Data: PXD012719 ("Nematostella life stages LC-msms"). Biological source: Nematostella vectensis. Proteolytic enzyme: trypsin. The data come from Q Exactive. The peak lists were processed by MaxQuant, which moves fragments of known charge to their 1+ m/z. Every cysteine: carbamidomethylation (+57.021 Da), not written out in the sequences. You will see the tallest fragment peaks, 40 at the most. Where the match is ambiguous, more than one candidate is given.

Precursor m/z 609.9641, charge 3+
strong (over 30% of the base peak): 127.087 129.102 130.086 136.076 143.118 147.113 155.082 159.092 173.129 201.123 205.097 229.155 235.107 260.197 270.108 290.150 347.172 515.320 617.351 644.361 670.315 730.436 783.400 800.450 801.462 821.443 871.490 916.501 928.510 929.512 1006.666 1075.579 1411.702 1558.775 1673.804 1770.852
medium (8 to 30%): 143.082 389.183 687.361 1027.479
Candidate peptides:
1. GPDFGFEEKDFEAVLK 0.90
PTMs: none; Calculated mass: 1826.8727 Da; Mass error: -1.2 ppm; Share of listed intensity explained: 35%; Bonds covered: 7 of 15; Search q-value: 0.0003; Source protein: PX domain-containing protein kinase-like protein (NEMVEDRAFT_v1g228135, A7RJF7); Stretches of unproven order: G5-K9, D10-V14
Fragment ions: a2+ at 127.087, y1-H2O+ at 129.102, y1-NH3+ at 130.086, y1+ at 147.113, b2+ at 155.082, y2+ at 260.197, b3+ at 270.108, y7+ at 821.443, y12+ at 1411.702, y13+ at 1558.775, y14+ at 1673.804, y15+ at 1770.852